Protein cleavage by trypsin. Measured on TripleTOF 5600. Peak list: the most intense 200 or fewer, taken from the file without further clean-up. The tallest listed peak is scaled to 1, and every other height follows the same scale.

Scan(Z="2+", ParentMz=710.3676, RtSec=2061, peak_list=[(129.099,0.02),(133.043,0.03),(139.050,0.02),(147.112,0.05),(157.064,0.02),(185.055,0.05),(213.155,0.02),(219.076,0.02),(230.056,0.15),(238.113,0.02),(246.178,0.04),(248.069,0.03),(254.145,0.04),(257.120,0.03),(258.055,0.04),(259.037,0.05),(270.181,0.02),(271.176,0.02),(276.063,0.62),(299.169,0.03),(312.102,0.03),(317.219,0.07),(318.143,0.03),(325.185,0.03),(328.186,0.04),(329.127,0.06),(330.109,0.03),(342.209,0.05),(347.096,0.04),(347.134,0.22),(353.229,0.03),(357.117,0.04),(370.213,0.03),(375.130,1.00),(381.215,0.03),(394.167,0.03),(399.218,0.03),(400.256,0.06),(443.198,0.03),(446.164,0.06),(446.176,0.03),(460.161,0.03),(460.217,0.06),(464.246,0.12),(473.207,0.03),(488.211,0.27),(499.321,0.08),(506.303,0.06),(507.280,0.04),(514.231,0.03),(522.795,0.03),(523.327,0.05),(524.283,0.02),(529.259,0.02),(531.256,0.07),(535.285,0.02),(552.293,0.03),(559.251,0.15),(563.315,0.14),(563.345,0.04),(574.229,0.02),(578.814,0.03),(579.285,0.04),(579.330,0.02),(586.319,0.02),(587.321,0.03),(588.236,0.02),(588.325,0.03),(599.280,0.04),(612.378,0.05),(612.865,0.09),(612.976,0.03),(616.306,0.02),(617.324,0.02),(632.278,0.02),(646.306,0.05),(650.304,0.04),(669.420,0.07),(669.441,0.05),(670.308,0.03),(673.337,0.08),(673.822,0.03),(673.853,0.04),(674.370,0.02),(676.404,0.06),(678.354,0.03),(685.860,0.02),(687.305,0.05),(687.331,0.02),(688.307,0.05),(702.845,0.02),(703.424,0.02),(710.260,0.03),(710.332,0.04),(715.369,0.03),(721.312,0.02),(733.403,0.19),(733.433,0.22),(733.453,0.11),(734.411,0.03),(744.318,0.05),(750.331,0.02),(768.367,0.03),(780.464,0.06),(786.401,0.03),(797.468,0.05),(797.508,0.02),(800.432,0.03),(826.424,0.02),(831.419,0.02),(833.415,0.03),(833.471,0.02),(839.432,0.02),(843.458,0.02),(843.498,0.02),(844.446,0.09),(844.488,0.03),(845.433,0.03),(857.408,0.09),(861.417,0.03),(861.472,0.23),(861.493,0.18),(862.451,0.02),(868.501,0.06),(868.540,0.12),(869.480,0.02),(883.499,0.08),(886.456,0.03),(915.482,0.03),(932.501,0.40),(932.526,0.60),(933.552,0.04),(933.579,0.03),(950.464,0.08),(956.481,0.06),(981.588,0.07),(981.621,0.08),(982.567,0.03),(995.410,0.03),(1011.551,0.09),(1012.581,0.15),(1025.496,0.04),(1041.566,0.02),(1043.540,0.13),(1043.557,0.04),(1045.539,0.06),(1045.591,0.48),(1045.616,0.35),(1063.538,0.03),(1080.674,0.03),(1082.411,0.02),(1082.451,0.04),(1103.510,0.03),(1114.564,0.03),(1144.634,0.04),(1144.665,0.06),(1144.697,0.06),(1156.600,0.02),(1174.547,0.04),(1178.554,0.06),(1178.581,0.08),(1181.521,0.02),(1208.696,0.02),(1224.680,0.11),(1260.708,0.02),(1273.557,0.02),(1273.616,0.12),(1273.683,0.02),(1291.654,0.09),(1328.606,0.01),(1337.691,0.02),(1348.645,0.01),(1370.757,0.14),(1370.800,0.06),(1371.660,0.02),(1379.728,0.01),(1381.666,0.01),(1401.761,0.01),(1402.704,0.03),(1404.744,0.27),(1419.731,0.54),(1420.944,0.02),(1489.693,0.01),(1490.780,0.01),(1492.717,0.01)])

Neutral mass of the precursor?
With 1.00728 as the proton mass, (m/z − 1.00728) × 2 = 1418.721 Da.

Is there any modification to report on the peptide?
Affirmative: carbamidomethylation on C1 and oxidation on M10.

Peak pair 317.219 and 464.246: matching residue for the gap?
For a gap of 147.027, the match is methionine (M) with oxidation, with residue mass 147.035.

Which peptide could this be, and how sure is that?
C[+57.0215]DVIAQGIVM[+15.9949]AVK (0.99)

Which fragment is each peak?
133.04 [a1+], 147.11 [y1+], 219.08 [internal M[+15.9949]A], 246.18 [y2+], 248.07 [a2+], 258.06 [b2-H2O+], 270.18 [internal GIV], 276.06 [b2+], 299.17 [internal QGI], 317.22 [y3+], 318.14 [internal VM[+15.9949]A], 328.19 [internal DVI], 347.13 [a3+], 357.12 [b3-H2O+], 375.13 [b3+], 399.22 [internal DVIA], 400.26 [y4-CH4SO+], 460.22 [a4+], 464.25 [y4+], 488.21 [b4+], 499.32 [y5-CH4SO+], 531.26 [a5+], 559.25 [b5+], 563.32 [y5+], 669.42 [y7-CH4SO+], 676.40 [y6+], 687.31 [b6+], 733.43 [y7+], 744.32 [b7+], 844.45 [y8-NH3+], 857.41 [b8+], 861.49 [y8+], 915.48 [y9-NH3+], 932.53 [y9+], 956.48 [b9+], 1045.62 [y10+], 1080.67 [y11-CH4SO+], 1103.51 [b10+], 1144.67 [y11+], 1174.55 [b11+], 1273.62 [b12+], 1419.73 [parent+]